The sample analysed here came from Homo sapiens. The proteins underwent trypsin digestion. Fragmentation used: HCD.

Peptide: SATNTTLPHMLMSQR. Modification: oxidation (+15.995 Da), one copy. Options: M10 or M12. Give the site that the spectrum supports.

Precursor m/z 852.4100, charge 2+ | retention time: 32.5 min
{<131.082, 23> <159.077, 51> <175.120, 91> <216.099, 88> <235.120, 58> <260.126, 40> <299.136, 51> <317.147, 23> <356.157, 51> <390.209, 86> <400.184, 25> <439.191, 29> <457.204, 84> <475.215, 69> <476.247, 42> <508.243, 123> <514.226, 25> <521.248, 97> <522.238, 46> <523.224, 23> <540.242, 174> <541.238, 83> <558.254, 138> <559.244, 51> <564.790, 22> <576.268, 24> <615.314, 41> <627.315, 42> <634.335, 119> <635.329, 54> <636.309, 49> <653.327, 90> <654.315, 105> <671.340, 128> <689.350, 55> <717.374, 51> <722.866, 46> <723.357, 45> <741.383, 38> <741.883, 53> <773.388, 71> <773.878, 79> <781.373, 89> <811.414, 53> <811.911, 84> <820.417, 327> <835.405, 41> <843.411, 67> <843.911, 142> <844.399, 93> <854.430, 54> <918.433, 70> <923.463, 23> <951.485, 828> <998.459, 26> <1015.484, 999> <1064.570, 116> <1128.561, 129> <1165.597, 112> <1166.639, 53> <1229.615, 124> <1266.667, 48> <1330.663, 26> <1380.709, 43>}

The modified residue is M10: SATNTTLPHM(ox)LMSQR. It is M10, and not M12, that fits y4 at 521.248 and y5 at 634.335.

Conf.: strong
Ion assignments: 131.082: a2; 159.077: b2; 175.120: y1; 216.099: int(TN); 235.120: int(PH); 260.126: b3; 299.136: int(TNT-H2O); 317.147: int(TNT); 356.157: b4-H2O; 390.209: y3; 457.204: b5-H2O; 475.215: b5; 476.247: y8-CH4SO^2; 508.243: y8^2; 521.248: y4; 558.254: b6-H2O; 559.244: b6-NH3; 564.790: y9^2; 576.268: b6; 615.314: y10^2; 634.335: y5; 671.340: b7-H2O; 689.350: b7; 717.374: y6-CH4SO; 722.866: y12^2; 741.383: y13-CH4SO^2; 741.883: y13-CH4SO^2 isotope; 773.388: y13^2; 781.373: y6; 820.417: prec-CH4SO^2; 843.411: prec-H2O^2; 843.911: prec-NH3^2; 854.430: y7-CH4SO; 918.433: y7; 923.463: b9; 951.485: y8-CH4SO; 998.459: y8-NH3; 1015.484: y8; 1064.570: y9-CH4SO; 1128.561: y9; 1229.615: y10; 1266.667: y11-CH4SO; 1330.663: y11; 1380.709: y12-CH4SO